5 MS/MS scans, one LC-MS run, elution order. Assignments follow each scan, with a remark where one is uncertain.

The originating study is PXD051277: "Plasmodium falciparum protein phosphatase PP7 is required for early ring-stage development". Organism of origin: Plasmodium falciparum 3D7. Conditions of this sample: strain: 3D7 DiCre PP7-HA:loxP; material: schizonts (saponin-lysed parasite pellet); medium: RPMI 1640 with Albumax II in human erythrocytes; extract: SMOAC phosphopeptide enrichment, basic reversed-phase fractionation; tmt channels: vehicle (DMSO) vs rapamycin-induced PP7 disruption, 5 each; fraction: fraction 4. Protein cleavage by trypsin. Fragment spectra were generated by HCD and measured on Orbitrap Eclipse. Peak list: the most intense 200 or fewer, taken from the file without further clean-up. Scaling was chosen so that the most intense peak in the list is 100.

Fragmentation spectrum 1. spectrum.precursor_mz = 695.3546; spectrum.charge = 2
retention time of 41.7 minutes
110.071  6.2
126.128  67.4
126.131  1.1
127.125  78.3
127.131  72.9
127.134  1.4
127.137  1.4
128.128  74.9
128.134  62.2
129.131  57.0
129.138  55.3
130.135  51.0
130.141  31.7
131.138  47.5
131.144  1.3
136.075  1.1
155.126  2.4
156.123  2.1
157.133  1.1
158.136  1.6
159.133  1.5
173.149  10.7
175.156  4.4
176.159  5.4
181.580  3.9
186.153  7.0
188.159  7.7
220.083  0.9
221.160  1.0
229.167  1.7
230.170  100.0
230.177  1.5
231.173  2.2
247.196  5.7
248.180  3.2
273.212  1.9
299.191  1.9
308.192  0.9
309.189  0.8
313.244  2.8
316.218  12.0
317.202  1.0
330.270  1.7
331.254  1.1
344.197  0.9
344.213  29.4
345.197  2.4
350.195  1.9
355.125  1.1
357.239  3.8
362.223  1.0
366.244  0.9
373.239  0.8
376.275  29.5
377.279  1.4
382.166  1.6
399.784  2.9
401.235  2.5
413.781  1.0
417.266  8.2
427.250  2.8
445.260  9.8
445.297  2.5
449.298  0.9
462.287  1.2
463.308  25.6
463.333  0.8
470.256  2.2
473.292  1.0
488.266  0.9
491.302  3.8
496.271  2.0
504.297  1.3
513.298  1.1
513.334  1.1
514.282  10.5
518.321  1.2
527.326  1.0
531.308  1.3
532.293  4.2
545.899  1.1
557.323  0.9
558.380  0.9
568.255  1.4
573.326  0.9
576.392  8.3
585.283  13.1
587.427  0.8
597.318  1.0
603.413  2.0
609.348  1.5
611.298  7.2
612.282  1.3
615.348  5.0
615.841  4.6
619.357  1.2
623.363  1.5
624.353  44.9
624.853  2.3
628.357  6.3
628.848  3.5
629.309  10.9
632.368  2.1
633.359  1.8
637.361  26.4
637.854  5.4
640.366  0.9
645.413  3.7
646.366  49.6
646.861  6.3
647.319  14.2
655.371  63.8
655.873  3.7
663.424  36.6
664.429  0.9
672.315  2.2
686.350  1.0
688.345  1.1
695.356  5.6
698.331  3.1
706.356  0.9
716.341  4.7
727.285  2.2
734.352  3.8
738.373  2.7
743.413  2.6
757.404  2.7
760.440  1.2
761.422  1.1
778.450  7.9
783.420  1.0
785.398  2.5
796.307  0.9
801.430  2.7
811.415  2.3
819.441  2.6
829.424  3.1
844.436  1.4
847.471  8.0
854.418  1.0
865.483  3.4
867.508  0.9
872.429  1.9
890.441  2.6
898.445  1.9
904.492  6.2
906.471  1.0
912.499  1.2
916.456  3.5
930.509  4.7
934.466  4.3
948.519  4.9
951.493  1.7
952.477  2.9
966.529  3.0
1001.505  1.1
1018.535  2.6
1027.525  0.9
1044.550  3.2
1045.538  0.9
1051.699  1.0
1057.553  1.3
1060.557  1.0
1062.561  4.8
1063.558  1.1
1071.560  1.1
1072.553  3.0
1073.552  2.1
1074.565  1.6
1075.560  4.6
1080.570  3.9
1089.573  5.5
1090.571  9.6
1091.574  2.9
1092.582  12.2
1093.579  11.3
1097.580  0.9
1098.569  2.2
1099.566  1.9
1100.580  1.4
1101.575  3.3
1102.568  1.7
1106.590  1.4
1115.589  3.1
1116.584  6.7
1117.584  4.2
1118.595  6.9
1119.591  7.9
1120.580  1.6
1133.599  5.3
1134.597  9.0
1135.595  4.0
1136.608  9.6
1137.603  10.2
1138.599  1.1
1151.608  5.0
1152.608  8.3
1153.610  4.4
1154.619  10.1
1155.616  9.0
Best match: (+229.16)-NTS(+79.97)DSLSK(+229.16)
Assignment confidence: medium
Other contenders: (+229.16)-NT(+79.97)SDSLSK(+229.16) (very low); (+229.16)-NTSDS(+79.97)LSK(+229.16) (very low)
The peaks do not settle the modification site.
Protein: histone acetyltransferase (PF3D7_0416400, C0H4A7)
Peak annotations (top candidate): reporter at 126.13 | reporter at 126.13 | reporter at 127.13 | reporter at 127.13 | reporter at 127.13 | reporter at 127.14 | reporter at 128.13 | reporter at 128.13 | reporter at 129.13 | reporter at 129.14 | reporter at 130.14 | reporter at 130.14 | reporter at 131.14 | reporter at 131.14 | cleaved tag at 230.17 | cleaved tag iso1 at 231.17 | a1 at 316.22 | b1 at 344.21 | y1 at 376.28 | y1 iso1 at 377.28 | a2 at 417.27 | b2-H2O at 427.25 | b2 at 445.26 | y2-H2O at 445.30 | y2 at 463.31 | b3-H3PO4 at 514.28 | y3-H2O at 558.38 | y3 at 576.39 | b4-H3PO4 at 629.31 | y4-H2O at 645.41 | p-H3PO4++ at 646.37 | y4 at 663.42 | y4 iso1 at 664.43 | p-H2O++ at 686.35 | p++ at 695.36 | b5-H3PO4 at 716.34 | b4 at 727.29 | y5-H2O at 760.44 | y5-NH3 at 761.42 | y5 at 778.45 | b5-H2O at 796.31 | b6-H3PO4 at 829.42 | y6-H3PO4 at 847.47 | b7-H3PO4 at 916.46 | y7-H3PO4 at 948.52

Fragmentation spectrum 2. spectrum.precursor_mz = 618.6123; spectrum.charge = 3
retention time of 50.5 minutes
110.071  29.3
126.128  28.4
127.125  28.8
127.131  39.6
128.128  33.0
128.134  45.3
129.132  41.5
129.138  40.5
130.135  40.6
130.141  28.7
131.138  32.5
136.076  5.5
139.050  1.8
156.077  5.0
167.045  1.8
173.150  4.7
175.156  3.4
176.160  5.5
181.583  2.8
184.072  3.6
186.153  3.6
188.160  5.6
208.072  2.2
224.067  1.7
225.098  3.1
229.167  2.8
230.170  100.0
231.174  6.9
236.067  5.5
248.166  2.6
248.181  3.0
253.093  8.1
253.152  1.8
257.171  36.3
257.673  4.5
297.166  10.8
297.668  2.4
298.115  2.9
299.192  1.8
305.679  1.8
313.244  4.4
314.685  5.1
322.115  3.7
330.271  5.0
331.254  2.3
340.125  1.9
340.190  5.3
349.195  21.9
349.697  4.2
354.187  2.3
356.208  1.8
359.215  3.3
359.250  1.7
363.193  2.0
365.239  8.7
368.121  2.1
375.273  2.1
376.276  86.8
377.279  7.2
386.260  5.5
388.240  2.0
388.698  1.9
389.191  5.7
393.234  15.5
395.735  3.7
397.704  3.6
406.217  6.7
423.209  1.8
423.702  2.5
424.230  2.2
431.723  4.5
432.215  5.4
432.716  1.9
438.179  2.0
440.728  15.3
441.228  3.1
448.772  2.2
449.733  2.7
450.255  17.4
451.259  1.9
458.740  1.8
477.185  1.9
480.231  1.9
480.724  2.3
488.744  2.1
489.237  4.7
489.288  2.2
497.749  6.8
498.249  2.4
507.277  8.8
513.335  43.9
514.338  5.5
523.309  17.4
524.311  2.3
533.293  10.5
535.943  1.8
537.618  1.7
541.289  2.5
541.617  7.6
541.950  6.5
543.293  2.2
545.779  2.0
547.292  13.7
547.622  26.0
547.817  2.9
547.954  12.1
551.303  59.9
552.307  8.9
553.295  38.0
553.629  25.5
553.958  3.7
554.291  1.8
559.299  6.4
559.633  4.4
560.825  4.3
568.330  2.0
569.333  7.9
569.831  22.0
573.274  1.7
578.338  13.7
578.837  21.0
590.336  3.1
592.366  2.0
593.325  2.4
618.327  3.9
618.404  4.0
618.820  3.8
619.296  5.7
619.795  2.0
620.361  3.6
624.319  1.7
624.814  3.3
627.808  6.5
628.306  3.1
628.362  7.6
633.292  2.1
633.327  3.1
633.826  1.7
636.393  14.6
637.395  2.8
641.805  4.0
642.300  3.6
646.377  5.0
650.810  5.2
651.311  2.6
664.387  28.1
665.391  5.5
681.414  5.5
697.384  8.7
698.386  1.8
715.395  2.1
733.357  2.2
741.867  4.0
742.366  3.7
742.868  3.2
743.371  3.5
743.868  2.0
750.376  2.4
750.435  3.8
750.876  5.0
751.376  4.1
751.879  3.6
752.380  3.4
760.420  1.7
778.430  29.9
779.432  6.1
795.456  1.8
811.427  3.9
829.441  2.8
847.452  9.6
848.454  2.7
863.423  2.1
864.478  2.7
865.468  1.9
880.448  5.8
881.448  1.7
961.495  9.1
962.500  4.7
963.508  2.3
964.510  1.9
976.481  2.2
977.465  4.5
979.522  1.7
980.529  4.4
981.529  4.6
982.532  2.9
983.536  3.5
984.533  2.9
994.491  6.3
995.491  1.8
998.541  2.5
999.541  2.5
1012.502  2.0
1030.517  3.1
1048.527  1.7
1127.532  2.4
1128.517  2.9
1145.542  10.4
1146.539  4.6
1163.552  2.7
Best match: (+229.16)-YGTLNS(+79.97)NS(+79.97)DHK(+229.16)
Assignment confidence: high
Error: -0.7 ppm | Bond coverage: 8 of 10 | Protein: Serine esterase, putative (PF3D7_1116100, C6S3F2) | Residues the ladder does not order: S6-S8
Peak annotations: immonium H at 110.07 | reporter at 126.13 | reporter at 127.13 | reporter at 127.13 | reporter at 128.13 | reporter at 128.13 | reporter at 129.13 | reporter at 129.14 | reporter at 130.14 | reporter at 130.14 | reporter at 131.14 | immonium Y at 136.08 | DH-CO internal at 225.10 | cleaved tag at 230.17 | cleaved tag iso1 at 231.17 | DH internal at 253.09 | y2++ at 257.17 | y2++ iso1 at 257.67 | y3-H2O++ at 305.68 | y3++ at 314.69 | y4-H3PO4++ at 349.20 | y4-H3PO4++ iso1 at 349.70 | y1-NH3 at 359.25 | a1 at 365.24 | y1 at 376.28 | y1 iso1 at 377.28 | b1 at 393.23 | y5-H3PO4++ at 406.22 | b2 at 450.26 | b2 iso1 at 451.26 | y2 at 513.34 | y2 iso1 at 514.34 | a3 at 523.31 | a3 iso1 at 524.31 | b3-H2O at 533.29 | b3 at 551.30 | b3 iso1 at 552.31 | y3 at 628.36 | a4 at 636.39 | a4 iso1 at 637.40 | b4-H2O at 646.38 | b4 at 664.39 | b4 iso1 at 665.39 | y4-H3PO4 at 697.38 | y4-H3PO4 iso1 at 698.39 | a5 at 750.44 | b5-H2O at 760.42 | b5 at 778.43 | b5 iso1 at 779.43 | y5-H3PO4 at 811.43 | b6-H3PO4 at 847.45 | b6-H3PO4 iso1 at 848.45 | b7-H3PO4 at 961.50 | b7-H3PO4 iso1 at 962.50 | b7-H3PO4 iso2 at 963.51 | b7-H3PO4 iso3 at 964.51

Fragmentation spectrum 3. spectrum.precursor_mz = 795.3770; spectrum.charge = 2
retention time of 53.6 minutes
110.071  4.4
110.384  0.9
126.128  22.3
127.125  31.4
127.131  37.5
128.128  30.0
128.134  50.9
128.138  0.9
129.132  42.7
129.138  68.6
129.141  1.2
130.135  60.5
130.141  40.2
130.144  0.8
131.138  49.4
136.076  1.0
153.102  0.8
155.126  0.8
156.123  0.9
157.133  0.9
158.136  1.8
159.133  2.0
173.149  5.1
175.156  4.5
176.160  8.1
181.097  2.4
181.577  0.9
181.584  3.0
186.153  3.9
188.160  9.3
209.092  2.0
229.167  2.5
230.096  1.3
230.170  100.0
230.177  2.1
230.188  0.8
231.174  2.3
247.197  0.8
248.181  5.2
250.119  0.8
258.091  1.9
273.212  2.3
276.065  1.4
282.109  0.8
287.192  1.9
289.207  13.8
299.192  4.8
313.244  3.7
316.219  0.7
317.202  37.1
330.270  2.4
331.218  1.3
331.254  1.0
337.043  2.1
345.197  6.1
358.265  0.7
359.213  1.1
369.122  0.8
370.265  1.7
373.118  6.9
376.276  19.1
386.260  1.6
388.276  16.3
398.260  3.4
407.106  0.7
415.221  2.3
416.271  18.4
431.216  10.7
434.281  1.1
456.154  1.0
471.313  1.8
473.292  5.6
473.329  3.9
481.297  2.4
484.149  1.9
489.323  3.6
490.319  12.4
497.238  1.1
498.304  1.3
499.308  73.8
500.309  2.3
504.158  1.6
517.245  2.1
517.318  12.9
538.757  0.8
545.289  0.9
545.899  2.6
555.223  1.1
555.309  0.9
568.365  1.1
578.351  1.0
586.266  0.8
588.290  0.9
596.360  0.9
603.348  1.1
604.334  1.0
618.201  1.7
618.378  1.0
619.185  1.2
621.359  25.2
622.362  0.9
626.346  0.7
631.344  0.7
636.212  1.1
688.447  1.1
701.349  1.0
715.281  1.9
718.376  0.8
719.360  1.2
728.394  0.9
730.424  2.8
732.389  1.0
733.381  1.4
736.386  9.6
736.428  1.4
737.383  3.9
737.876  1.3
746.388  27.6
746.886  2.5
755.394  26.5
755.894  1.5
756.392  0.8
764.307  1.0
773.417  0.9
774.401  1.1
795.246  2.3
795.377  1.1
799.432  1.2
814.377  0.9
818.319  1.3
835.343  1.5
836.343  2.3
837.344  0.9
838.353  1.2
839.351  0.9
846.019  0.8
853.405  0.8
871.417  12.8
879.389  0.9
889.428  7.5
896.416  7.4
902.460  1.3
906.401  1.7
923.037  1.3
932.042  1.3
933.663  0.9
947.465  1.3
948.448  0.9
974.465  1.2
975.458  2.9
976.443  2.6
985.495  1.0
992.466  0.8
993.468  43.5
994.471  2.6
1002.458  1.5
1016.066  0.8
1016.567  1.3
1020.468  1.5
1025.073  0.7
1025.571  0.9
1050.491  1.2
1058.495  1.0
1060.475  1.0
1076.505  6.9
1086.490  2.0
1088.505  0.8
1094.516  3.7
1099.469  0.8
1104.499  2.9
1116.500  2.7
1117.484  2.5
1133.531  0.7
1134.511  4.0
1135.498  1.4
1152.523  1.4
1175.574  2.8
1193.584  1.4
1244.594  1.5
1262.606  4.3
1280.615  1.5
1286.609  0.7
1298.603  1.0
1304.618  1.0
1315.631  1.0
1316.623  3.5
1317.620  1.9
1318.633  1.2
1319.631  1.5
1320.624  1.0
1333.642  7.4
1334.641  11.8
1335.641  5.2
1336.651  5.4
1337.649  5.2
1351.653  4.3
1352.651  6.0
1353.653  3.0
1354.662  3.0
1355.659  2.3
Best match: (+229.16)-SVT(+79.97)PC(+57.02)DMNK(+229.16)
Assignment confidence: high
Error: -0.1 ppm | Bond coverage: 8 of 8 | Protein: Glideosome-associated protein 45 (GAP45, Q8I5I8) | Residues the ladder does not order: none
Peak annotations: reporter at 126.13 | reporter at 127.13 | reporter at 127.13 | reporter at 128.13 | reporter at 128.13 | reporter at 128.14 | reporter at 129.13 | reporter at 129.14 | reporter at 129.14 | reporter at 130.14 | reporter at 130.14 | reporter at 130.14 | reporter at 131.14 | PC(+57.02)-CO internal at 230.10 | cleaved tag at 230.17 | cleaved tag iso1 at 231.17 | PC(+57.02) internal at 258.09 | C(+57.02)D internal at 276.07 | a1 at 289.21 | b1 at 317.20 | y1-H2O at 358.27 | PC(+57.02)D internal at 373.12 | y1 at 376.28 | a2 at 388.28 | b2-H2O at 398.26 | C(+57.02)DM internal at 407.11 | b2 at 416.27 | y2-NH3 at 473.29 | y2 at 490.32 | y6++ at 497.24 | b3-H3PO4 at 499.31 | b3-H3PO4 iso1 at 500.31 | PC(+57.02)DM internal at 504.16 | y7-H3PO4++ at 538.76 | y8-H3PO4++ at 588.29 | b4-H3PO4 at 596.36 | y3-H2O at 603.35 | y3-NH3 at 604.33 | PC(+57.02)DMN internal at 618.20 | y3 at 621.36 | y3 iso1 at 622.36 | y4-H2O at 718.38 | y4-NH3 at 719.36 | y4 at 736.39 | y4 iso1 at 737.38 | p-H3PO4++ at 746.39 | p-H3PO4++ iso1 at 746.89 | p++ at 795.38 | b6-H3PO4 at 871.42 | y5-NH3 at 879.39 | y5 at 896.42 | y6-H2O at 975.46 | y6-NH3 at 976.44 | y6 at 993.47 | y6 iso1 at 994.47 | b7-H3PO4 at 1002.46 | y7-H3PO4 at 1076.51 | b8-H3PO4 at 1116.50 | y8-H3PO4 at 1175.57

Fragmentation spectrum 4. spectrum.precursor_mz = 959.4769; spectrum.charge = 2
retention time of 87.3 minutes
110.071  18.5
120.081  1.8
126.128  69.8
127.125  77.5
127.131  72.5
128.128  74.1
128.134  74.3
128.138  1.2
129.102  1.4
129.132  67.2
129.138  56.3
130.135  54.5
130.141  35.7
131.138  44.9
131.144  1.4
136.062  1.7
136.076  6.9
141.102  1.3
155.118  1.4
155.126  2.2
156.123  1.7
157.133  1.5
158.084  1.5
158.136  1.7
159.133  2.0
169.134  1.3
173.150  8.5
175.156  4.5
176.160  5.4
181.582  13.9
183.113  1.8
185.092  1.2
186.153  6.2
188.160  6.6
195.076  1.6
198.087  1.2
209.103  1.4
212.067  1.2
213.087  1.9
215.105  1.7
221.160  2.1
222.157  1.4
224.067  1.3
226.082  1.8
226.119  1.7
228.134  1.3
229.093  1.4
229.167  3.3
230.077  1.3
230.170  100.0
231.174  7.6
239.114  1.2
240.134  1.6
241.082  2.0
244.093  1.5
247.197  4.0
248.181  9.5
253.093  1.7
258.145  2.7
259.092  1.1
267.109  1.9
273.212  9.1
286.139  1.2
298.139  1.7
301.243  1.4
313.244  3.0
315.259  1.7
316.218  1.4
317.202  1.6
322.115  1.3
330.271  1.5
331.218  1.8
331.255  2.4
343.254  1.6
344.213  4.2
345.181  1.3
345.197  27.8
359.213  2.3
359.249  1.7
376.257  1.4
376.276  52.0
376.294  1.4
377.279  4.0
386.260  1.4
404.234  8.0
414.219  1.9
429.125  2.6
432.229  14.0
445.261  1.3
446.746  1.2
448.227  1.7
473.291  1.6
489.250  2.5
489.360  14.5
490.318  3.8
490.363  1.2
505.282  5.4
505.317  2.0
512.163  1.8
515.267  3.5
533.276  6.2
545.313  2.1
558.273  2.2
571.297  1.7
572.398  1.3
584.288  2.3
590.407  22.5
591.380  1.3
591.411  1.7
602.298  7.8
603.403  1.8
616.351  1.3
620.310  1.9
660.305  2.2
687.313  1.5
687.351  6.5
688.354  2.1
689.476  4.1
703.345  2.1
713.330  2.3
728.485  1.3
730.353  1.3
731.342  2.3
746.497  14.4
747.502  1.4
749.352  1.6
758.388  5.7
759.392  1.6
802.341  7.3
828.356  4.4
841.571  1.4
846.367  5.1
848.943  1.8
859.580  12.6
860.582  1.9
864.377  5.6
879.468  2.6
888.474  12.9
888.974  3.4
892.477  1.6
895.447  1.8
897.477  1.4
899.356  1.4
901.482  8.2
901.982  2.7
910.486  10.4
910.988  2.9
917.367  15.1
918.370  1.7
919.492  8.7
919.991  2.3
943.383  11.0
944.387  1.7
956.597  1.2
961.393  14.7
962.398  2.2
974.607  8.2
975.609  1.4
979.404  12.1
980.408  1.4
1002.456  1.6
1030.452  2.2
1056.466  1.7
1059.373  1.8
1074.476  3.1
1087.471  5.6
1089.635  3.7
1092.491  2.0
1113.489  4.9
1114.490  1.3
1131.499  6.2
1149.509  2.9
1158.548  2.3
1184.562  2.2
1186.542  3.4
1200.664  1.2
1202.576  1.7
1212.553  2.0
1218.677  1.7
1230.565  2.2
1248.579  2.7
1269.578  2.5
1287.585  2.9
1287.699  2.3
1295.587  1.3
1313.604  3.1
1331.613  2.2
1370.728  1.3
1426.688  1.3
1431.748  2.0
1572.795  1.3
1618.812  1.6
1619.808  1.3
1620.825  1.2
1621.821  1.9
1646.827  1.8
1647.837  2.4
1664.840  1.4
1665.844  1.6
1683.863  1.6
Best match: (+229.16)-DSTS(+79.97)EDDIGVTIK(+229.16)
Assignment confidence: high
Error: +0.4 ppm | Bond coverage: 12 of 12 | Protein: Proliferating cell nuclear antigen 1 (PCNA1, P61074) | Residues the ladder does not order: none
Peak annotations: reporter at 126.13 | reporter at 127.13 | reporter at 127.13 | reporter at 128.13 | reporter at 128.13 | reporter at 128.14 | reporter at 129.13 | reporter at 129.14 | reporter at 130.14 | reporter at 130.14 | reporter at 131.14 | reporter at 131.14 | cleaved tag at 230.17 | cleaved tag iso1 at 231.17 | GVT-H2O internal at 240.13 | GVT internal at 258.15 | DIG internal at 286.14 | a1 at 317.20 | b1 at 345.20 | y1-NH3 at 359.25 | y1 at 376.28 | y1 iso1 at 377.28 | a2 at 404.23 | b2-H2O at 414.22 | b2 at 432.23 | y2 at 489.36 | y2 iso1 at 490.36 | a3 at 505.28 | b3-H2O at 515.27 | b3 at 533.28 | y3-H2O at 572.40 | y3 at 590.41 | y3 iso1 at 591.41 | b4-H3PO4 at 602.30 | y4 at 689.48 | y5-H2O at 728.49 | b5-H3PO4 at 731.34 | y5 at 746.50 | y5 iso1 at 747.50 | y6-H2O at 841.57 | b6-H3PO4 at 846.37 | y6 at 859.58 | y6 iso1 at 860.58 | p-H3PO4++ at 910.49 | p-H3PO4++ iso1 at 910.99 | y7-H2O at 956.60 | b7-H3PO4 at 961.39 | b7-H3PO4 iso1 at 962.40 | y7 at 974.61 | y7 iso1 at 975.61 | b7 at 1059.37 | b8-H3PO4 at 1074.48 | y8 at 1089.64 | b9-H3PO4 at 1131.50 | y9-H2O at 1200.66 | y9 at 1218.68 | b10-H3PO4 at 1230.57 | y10-H3PO4 at 1287.70 | b11-H3PO4 at 1331.61

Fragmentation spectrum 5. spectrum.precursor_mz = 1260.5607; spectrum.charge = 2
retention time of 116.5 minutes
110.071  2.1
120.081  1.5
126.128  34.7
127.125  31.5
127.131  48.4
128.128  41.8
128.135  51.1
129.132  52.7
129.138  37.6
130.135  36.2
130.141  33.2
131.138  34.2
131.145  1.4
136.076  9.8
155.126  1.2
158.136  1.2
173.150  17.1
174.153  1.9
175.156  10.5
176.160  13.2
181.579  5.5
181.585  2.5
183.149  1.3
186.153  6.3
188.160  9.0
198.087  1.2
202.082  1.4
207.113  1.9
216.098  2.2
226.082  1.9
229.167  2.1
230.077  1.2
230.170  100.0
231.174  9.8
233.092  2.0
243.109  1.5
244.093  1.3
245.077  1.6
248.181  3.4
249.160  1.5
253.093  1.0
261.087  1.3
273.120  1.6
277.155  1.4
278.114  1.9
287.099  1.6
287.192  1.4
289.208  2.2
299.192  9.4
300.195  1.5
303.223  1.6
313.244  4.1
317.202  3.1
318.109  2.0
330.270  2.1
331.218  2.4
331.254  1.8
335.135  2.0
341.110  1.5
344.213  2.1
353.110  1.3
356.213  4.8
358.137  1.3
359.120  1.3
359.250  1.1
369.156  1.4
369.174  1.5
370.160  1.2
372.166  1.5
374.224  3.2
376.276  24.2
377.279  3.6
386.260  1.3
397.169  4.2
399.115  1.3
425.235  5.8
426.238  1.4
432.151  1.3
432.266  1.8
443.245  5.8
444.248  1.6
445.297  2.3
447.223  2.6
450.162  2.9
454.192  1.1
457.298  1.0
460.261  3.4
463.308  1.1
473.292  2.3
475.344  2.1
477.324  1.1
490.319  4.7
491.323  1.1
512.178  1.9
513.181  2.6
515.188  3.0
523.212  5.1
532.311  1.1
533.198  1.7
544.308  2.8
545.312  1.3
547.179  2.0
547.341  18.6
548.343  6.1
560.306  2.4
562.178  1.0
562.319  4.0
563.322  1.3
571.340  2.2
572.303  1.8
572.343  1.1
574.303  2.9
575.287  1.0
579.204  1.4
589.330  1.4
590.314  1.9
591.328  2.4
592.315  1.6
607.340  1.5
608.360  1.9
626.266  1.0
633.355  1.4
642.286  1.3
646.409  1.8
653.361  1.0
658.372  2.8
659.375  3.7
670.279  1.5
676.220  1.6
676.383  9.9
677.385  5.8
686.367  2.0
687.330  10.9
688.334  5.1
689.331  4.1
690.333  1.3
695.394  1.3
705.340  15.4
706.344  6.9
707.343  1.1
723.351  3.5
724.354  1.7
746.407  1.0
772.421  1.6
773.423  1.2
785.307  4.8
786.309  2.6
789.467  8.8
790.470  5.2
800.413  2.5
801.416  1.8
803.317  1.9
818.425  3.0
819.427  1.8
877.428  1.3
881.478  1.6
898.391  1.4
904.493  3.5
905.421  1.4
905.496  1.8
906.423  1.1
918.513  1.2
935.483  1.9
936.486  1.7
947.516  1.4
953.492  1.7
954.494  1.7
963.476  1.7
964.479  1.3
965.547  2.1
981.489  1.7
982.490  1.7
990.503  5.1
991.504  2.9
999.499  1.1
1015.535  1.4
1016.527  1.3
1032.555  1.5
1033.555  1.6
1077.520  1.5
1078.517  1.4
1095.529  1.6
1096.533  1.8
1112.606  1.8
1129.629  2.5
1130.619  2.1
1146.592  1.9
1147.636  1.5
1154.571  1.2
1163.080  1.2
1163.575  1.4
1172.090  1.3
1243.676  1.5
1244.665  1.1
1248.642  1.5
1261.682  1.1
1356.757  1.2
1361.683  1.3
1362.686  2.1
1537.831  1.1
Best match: (+229.16)-S(+79.97)GSFDLYNT(+79.97)NQDIEGNK(+229.16)
Assignment confidence: fairly high
Other contenders: (+229.16)-SGS(+79.97)FDLYNT(+79.97)NQDIEGNK(+229.16) (very low)
The peaks do not settle the modification site.
Error: +1.8 ppm | Bond coverage: 11 of 16 | Protein: 3'-5' exonuclease domain-containing protein (PF3D7_0727900, Q8IBH8) | Residues the ladder does not order: S3-D5, L6-T9
Peak annotations (top candidate): immonium F at 120.08 | reporter at 126.13 | reporter at 127.13 | reporter at 127.13 | reporter at 128.13 | reporter at 128.14 | reporter at 129.13 | reporter at 129.14 | reporter at 130.14 | reporter at 130.14 | reporter at 131.14 | reporter at 131.15 | immonium Y at 136.08 | cleaved tag at 230.17 | cleaved tag iso1 at 231.17 | b2-H3PO4 at 356.21 | NQD internal at 358.14 | y1-NH3 at 359.25 | a1 at 369.17 | y1 at 376.28 | y1 iso1 at 377.28 | b1 at 397.17 | b3-H3PO4 at 443.25 | b3-H3PO4 iso1 at 444.25 | b2 at 454.19 | y2-NH3 at 473.29 | y2 at 490.32 | y2 iso1 at 491.32 | b3-H2O at 523.21 | y3 at 547.34 | y3 iso1 at 548.34 | b4-H3PO4 at 590.31 | y4-H2O at 658.37 | b4-H2O at 670.28 | y4 at 676.38 | y4 iso1 at 677.39 | b5-H3PO4 at 705.34 | b5-H3PO4 iso1 at 706.34 | b5-H3PO4 iso2 at 707.34 | b5-H2O at 785.31 | b5-H2O iso1 at 786.31 | y5 at 789.47 | y5 iso1 at 790.47 | b5 at 803.32 | b6-H3PO4 at 818.43 | b6-H3PO4 iso1 at 819.43 | b6-H2O at 898.39 | y6 at 904.49 | y6 iso1 at 905.50 | b7-H3PO4 at 981.49 | b7-H3PO4 iso1 at 982.49 | y7 at 1032.56 | y7 iso1 at 1033.56 | b8-H3PO4 at 1095.53 | b8-H3PO4 iso1 at 1096.53 | y8 at 1146.59